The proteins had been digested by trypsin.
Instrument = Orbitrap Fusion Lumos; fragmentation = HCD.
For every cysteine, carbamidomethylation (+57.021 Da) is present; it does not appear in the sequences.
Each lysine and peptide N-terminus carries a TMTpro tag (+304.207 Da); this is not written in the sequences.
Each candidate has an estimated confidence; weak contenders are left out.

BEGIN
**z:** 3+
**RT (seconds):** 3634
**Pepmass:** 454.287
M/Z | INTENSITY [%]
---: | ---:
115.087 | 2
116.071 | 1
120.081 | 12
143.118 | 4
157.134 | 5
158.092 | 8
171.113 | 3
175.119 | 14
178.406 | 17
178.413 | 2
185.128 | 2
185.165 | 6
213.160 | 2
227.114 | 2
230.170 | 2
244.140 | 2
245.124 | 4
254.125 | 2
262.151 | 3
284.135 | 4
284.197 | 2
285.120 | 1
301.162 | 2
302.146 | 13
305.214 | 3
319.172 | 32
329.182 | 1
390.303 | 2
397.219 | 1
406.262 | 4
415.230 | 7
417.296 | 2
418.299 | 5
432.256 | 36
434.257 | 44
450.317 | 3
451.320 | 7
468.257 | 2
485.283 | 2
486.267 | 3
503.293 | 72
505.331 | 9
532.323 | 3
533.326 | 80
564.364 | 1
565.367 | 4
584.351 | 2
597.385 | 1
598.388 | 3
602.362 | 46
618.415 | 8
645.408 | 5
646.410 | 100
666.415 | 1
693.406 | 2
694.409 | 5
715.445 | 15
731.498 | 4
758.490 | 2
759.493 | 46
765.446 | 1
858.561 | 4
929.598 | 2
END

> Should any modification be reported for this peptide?
None.

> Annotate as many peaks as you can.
[(143.12, "int(VA-CO)"), (157.13, "int(AL-CO)"), (158.09, "y1-NH3"), (171.11, "int(VA)"), (175.12, "y1"), (185.13, "int(AL)"), (185.17, "int(VL-CO)"), (213.16, "int(VL)"), (244.14, "y2-H2O"), (245.12, "y2-NH3"), (262.15, "y2"), (284.20, "int(LVA)"), (301.16, "y3-H2O"), (302.15, "y3-NH3"), (305.21, "intact tag"), (319.17, "y3"), (329.18, "int(ALGS)"), (406.26, "a1"), (415.23, "y4-NH3"), (432.26, "y4"), (434.26, "b1"), (485.28, "y5-H2O"), (486.27, "y5-NH3"), (503.29, "y5"), (505.33, "a2"), (533.33, "b2"), (584.35, "y6-H2O"), (602.36, "y6"), (618.42, "a3"), (646.41, "b3"), (715.45, "y7"), (731.50, "a4"), (759.49, "b4"), (858.56, "b5"), (929.60, "b6")]

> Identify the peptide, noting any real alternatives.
{"EVLLVALGSR": "confident"}

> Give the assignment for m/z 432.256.
At m/z 432.256 the ion is y4, which denotes the last 4 residues (LGSR), charge 1+.

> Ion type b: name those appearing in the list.
b1, b2, b3, b4, b5 and b6.

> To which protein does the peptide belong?
Cleavage and polyadenylation specificity factor subunit 1 (CPSF1, Q10570), residues 848 to 857.